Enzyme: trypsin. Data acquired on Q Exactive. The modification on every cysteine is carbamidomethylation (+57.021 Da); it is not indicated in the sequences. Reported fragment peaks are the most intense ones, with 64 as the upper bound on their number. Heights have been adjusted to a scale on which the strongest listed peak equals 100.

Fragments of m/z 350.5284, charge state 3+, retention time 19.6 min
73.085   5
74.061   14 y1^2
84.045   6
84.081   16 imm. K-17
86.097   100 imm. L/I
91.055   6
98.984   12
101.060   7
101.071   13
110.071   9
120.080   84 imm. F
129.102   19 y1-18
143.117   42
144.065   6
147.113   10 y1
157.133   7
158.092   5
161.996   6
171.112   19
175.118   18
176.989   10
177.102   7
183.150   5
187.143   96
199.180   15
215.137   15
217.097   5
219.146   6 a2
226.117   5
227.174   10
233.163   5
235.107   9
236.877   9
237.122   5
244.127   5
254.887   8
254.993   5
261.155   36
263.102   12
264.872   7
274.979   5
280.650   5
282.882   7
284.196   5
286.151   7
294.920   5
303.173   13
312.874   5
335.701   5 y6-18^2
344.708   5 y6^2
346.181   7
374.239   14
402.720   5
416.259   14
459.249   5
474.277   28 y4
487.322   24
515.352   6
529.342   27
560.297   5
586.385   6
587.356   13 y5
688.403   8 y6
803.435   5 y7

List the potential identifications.
VFDTLGNRK
Match confidence: confident, 98%

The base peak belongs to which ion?
m/z 86.097 is identified as imm. L/I, representing the immonium ion of leucine or isoleucine.

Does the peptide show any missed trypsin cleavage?
The peptide has 1, after R8.